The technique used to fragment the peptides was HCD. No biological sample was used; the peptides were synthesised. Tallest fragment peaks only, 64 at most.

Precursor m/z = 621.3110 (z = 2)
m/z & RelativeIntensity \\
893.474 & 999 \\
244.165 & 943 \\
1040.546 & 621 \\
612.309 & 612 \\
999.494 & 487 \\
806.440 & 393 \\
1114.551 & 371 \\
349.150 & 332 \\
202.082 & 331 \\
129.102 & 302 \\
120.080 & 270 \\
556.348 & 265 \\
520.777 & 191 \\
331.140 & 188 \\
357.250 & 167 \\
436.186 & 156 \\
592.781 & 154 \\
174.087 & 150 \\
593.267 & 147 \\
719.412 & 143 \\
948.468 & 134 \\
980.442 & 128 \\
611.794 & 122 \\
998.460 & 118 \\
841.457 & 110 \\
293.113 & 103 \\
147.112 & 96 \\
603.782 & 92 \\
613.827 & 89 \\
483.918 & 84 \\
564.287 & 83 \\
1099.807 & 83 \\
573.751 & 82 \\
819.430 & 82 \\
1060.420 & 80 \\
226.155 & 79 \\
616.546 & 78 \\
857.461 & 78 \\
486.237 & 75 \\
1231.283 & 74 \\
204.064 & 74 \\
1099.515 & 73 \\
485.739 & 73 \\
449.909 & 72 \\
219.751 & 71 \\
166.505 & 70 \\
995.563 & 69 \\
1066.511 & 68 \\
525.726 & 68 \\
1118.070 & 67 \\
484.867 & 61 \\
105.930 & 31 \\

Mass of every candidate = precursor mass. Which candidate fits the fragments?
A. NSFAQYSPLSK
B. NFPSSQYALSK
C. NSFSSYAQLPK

Pick C, NSFSSYAQLPK. Matched fragment ions of the b and y series: 7 for A, 2 for B and 14 for C.

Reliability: 99%
What each peak is: 120.080: imm(F), 129.102: y1-H2O+, 147.112: y1+, 174.087: a2+, 202.082: b2+, 226.155: y2-H2O+, 244.165: y2+, 331.140: b3-H2O+, 349.150: b3+, 357.250: y3+, 436.186: b4+, 520.777: y9++, 556.348: y5+, 564.287: y10++, 612.309: parent-H2O++, 719.412: y6+, 806.440: y7+, 893.474: y8+, 980.442: b9-H2O+, 998.460: b9+, 1040.546: y9+